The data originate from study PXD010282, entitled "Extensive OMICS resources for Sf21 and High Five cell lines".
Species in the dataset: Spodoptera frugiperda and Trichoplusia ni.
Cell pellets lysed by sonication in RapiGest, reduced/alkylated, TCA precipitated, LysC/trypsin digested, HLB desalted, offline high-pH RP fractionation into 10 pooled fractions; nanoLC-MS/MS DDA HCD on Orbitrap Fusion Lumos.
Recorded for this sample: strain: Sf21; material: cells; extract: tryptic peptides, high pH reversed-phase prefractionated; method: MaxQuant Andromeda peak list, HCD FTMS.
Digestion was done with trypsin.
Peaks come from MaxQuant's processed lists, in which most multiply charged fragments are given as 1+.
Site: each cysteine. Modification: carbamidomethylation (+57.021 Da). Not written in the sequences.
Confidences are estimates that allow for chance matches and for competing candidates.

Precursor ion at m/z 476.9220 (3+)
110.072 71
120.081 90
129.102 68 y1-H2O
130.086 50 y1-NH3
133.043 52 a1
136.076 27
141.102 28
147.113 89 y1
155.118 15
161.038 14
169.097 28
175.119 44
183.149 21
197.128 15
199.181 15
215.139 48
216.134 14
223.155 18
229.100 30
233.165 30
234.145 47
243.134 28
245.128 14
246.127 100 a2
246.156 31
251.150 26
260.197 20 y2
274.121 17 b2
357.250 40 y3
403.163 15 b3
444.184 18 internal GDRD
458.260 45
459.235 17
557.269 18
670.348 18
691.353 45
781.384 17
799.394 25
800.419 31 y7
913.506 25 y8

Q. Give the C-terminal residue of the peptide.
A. That is lysine (K).

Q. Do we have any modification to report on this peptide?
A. Negative.

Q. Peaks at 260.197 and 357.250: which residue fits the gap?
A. Here the gap is 97.053, a match for proline (P) with its residue mass of 97.053.

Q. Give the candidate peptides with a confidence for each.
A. CLELLGDRDPLK (99%)

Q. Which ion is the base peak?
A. At m/z 246.127: a2, corresponding to the first 2 residues (CL), charge 1+, minus CO.